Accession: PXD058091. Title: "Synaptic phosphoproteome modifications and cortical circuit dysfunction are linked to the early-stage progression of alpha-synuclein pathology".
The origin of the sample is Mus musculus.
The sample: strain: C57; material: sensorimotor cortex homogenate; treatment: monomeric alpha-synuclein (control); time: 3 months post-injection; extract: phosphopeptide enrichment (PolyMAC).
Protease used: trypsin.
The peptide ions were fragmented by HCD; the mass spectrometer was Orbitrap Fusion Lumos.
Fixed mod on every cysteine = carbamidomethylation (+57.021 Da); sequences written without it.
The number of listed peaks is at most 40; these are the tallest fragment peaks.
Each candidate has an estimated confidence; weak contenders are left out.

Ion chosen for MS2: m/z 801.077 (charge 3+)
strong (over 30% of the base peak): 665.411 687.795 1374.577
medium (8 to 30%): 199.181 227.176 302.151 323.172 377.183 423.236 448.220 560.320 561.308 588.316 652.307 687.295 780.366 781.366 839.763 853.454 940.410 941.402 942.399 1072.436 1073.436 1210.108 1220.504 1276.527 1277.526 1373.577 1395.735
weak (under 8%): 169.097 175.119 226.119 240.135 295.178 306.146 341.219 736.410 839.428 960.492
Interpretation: IINLGPVHPGPLS(ph)PEPQPM(ox)GVR - weak, 60%; something else - weak, 40%
Fragment annotation: 175.119 = y1 | 199.181 = a2 | 227.176 = b2 | 341.219 = b3 | 736.410 = y7-CH4SO